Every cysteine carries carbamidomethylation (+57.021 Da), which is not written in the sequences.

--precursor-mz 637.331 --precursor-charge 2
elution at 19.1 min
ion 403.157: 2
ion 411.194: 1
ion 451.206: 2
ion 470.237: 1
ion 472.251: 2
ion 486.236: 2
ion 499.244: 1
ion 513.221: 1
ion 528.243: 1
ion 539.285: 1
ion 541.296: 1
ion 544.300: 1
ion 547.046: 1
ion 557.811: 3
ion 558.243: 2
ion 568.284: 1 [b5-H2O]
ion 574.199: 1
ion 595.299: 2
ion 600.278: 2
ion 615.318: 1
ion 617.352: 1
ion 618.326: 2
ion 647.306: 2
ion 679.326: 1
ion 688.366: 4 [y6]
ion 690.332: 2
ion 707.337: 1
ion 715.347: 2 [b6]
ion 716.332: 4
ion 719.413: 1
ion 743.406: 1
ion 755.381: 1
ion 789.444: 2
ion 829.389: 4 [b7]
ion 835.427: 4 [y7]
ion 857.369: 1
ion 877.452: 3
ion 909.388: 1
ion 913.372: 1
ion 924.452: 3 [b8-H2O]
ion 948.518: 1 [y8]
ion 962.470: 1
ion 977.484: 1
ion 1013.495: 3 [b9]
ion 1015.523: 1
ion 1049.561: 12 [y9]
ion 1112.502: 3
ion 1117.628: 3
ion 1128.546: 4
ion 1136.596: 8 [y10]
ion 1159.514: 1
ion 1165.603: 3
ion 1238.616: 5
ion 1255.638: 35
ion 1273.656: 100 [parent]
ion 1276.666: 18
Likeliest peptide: HSTIFENLANK
ID confidence: 99%
Runners-up: nothing close
Formula: C56H88N16O18
Calculated mass: 1272.6463 Da
Intensity explained: 53%
Organism: Homo sapiens

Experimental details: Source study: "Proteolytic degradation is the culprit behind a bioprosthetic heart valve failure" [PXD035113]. The sample was taken from Homo sapiens. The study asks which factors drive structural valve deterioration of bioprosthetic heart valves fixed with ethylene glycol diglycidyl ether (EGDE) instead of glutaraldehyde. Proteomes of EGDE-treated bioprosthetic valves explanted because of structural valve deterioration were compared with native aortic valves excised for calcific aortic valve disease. The proteins underwent trypsin digestion. Instrument = maXis.